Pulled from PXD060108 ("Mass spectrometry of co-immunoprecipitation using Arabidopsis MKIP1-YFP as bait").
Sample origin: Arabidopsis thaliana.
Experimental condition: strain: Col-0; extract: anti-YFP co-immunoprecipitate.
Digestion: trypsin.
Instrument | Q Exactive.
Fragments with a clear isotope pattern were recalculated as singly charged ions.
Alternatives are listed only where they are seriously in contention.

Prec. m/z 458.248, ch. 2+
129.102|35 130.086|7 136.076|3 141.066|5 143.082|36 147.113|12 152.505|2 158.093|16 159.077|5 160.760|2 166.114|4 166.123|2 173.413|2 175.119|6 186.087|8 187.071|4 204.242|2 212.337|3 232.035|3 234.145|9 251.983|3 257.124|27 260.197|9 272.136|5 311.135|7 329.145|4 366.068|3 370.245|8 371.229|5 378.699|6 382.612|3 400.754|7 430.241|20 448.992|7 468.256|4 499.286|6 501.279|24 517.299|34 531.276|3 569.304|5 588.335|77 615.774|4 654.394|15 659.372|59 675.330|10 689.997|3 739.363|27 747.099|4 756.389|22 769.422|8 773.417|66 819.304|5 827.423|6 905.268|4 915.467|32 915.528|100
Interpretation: AANAAEQLK, 99%
Molecular formula: C38H66N12O14
Calculated mass: 914.4821 Da
Matched intensity: 56%
Bond coverage: 6 of 8
Observed mass: 914.481 Da
Order not fixed by the main ion series: E6-Q7
Peaks accounted for:
129.102|35 [y1-H2O] 130.086|7 [y1-NH3] 136.076|3 [?] 141.066|5 [?] 143.082|36 [b2] 147.113|12 [y1] 152.505|2 [?] 158.093|16 [internal-AN-CO] 159.077|5 [?] 160.760|2 [?] 166.114|4 [?] 166.123|2 [?] 173.413|2 [?] 175.119|6 [?] 186.087|8 [internal-AN] 187.071|4 [?] 204.242|2 [?] 212.337|3 [?] 232.035|3 [?] 234.145|9 [?] 251.983|3 [?] 257.124|27 [b3] 260.197|9 [y2] 272.136|5 [?] 311.135|7 [b4-NH3] 329.145|4 [internal-AEQ] 366.068|3 [?] 370.245|8 [y3-H2O] 371.229|5 [y3-NH3] 378.699|6 [y7-NH3^2+] 382.612|3 [?] 400.754|7 [?] 430.241|20 [?] 448.992|7 [?] 468.256|4 [?] 499.286|6 [y4-H2O] 501.279|24 [?] 517.299|34 [y4] 531.276|3 [?] 569.304|5 [?] 588.335|77 [y5] 615.774|4 [?] 654.394|15 [?] 659.372|59 [y6] 675.330|10 [?] 689.997|3 [?] 739.363|27 [?] 747.099|4 [?] 756.389|22 [y7-NH3] 769.422|8 [?] 773.417|66 [y7] 819.304|5 [?] 827.423|6 [y8-NH3] 905.268|4 [?] 915.467|32 [?] 915.528|100 [?]